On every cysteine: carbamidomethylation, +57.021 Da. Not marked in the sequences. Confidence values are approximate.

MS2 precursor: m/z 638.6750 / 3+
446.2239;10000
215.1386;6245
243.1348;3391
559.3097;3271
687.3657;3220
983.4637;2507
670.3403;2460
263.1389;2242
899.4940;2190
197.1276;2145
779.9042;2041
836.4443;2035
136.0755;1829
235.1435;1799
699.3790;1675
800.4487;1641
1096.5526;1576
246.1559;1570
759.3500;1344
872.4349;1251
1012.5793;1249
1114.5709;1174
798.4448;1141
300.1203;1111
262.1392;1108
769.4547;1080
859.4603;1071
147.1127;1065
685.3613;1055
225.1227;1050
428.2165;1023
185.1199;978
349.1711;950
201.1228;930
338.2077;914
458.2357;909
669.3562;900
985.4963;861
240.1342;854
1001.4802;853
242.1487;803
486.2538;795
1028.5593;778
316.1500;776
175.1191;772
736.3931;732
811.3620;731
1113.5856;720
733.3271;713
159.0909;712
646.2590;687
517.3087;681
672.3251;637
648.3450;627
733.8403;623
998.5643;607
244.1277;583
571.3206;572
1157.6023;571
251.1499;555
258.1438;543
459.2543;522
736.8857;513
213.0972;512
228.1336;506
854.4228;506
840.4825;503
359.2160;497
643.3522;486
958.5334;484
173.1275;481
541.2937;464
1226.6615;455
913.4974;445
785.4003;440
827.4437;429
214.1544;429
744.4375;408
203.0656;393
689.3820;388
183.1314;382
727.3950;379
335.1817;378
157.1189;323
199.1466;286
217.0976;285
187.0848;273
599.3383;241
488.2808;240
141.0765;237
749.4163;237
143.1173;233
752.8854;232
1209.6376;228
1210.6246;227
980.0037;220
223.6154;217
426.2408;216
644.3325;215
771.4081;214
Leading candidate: ELLSGEKEDLIQLPSDK - 70%; alternatively ELLSGEKEDLLQLPSDK - 30%
What each peak is under the best match:
y1	147.1127
LS-28 internal	173.1275
LS internal	201.1228
SD internal	203.0656
IQ-28 internal	214.1544
a2	215.1386
y4^2+	223.6154
b2-18	225.1227
EK-18 internal	240.1342
IQ internal	242.1487
b2	243.1348
y2-18	244.1277
EK internal	258.1438
y2	262.1392
PSD internal	300.1203
y6-18^2+	335.1817
b3-18	338.2077
y3	349.1711
y4-18	428.2165
y4	446.2239
KEDL internal	486.2538
y5-18	541.2937
y5	559.3097
y11^2+	643.3522
y6-18	669.3562
y6-17	670.3403
y6	687.3657
y14^2+	779.9042
y7	800.4487
y15-18^2+	827.4437
y15^2+	836.4443
b9-18	983.4637
b9	1001.4802
y9	1028.5593
b10-18	1096.5526
b10	1114.5709
y10	1157.6023
b11-18	1209.6376
b11-17	1210.6246

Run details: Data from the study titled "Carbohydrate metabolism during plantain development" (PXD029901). Sampled organism(s): Musa AAB Group. Sample details: material: fruit pulp; extract: phenol extraction, ammonium acetate precipitation, tryptic digest. The protein sample was treated with trypsin for digestion. Mass spectrometer: Q Exactive.